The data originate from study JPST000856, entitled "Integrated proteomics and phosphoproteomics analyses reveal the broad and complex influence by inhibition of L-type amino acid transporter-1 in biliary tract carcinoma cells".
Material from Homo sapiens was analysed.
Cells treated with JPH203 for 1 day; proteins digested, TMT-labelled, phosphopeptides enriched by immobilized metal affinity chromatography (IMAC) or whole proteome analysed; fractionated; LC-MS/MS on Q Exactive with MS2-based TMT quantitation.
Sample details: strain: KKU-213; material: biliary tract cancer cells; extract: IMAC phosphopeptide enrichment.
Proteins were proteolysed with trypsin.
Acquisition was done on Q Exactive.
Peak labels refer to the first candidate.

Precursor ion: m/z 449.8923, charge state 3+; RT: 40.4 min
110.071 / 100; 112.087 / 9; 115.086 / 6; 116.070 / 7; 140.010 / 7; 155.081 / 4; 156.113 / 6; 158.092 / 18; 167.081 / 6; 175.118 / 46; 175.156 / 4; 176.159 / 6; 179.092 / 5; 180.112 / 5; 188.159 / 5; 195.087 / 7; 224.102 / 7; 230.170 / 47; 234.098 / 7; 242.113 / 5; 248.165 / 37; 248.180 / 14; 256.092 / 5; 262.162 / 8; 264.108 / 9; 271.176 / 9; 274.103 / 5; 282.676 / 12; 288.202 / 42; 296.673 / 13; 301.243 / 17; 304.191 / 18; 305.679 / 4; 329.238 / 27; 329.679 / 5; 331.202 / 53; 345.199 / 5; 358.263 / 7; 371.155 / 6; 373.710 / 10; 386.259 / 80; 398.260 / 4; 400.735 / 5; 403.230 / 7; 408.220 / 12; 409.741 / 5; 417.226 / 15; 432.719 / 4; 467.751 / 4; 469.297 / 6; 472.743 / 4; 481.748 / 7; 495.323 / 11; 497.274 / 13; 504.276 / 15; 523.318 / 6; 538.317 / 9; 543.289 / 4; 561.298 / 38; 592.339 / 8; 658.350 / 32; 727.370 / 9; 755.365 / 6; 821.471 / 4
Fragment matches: y1 +R 175.118, y2 +L 288.202, y4 +SE 504.276, y5 +G 561.298, y6 +P 658.350, y6²⁺ 329.679, b1 +[TMT6plex]-V 329.238, b2 +G 386.259, b3 +H 523.318, b3²⁺ 262.162, y1-NH3 158.092, y2-NH3 271.176, y5-H2O 543.289, y7-H3PO4 727.370, y8-H3PO4²⁺ 432.719, b4-H3PO4 592.339, b4-H3PO4²⁺ 296.673, b5-H3PO4²⁺ 345.199, b6-H3PO4²⁺ 373.710, b8-H3PO4²⁺ 481.748, a1 301.243, a2 358.263, a3 495.323, internal-PG 155.081, internal-GH 195.087, internal-PGS-H2O 224.102, internal-PGS 242.113, internal-GSE-H2O 256.092, internal-GSE 274.103, internal-PGSE 371.155, immonium H 110.071, immonium R-NH3 112.087, intact tag 230.170
Best candidate: [TMT6plex]-VGHS[Phospho]PGSELR
ID confidence: near certain
Mods: a TMT 6/10/11-plex tag on the N-terminus and phosphorylation on S4 | Calculated mass: 1346.6547 Da | Bonds covered: 8 of 9 | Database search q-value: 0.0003 | Measured neutral mass: 1346.655 Da